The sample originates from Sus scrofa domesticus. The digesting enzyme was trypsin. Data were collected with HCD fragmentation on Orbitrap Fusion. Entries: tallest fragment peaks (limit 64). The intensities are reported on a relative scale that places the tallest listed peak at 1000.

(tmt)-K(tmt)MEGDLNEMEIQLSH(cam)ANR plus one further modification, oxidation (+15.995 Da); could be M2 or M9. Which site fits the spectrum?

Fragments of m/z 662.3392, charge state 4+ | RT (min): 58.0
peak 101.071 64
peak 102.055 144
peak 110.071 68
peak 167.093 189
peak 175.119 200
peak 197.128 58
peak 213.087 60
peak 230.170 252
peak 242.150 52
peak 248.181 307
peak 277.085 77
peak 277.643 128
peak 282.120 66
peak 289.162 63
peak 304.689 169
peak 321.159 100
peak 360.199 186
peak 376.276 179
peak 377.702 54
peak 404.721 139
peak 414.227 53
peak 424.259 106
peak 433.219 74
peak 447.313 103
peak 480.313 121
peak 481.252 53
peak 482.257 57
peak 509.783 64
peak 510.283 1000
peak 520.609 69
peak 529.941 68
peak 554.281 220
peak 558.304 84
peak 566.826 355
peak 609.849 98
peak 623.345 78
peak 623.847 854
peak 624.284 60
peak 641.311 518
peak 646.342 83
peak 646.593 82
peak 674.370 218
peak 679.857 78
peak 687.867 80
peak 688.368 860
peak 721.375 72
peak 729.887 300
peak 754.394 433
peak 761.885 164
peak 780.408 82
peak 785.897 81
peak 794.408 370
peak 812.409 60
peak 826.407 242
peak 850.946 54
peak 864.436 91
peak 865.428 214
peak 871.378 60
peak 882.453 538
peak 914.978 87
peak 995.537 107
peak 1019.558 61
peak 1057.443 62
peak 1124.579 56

Site: M9. Peptide: (tmt)-K(tmt)MEGDLNEM(ox)EIQLSH(cam)ANR. It is M9, and not M2, that fits b5 2+ at 510.283, b7 2+ at 623.847 and b8 2+ at 688.368.

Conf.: 0.90
Labelled peaks: immonium Q 101.07, immonium E 102.06, immonium H 110.07, y1 175.12, tag ion 230.17, int IQ 242.15, int EM(ox) 277.09, y4 2+ 277.64, int SH(cam) 282.12, y2 289.16, y5 2+ 321.16, y3 360.20, y6 2+ 377.70, b3 2+ 424.26, y7-NH3 2+ 433.22, b5 2+ 510.28, y4 554.28, b6 2+ 566.83, b7 2+ 623.85, y5-NH3 624.28, y5 641.31, precursor-CH4SO 4+ 646.34, precursor-CH4SO 4+ M+1 646.59, b8-NH3 2+ 679.86, b8 2+ 688.37, y6 754.39, b9 2+ 761.89, b10 2+ 826.41, y7-H2O 864.44, y7-NH3 865.43, y7 882.45, y8 995.54, b5 1019.56, y9 1124.58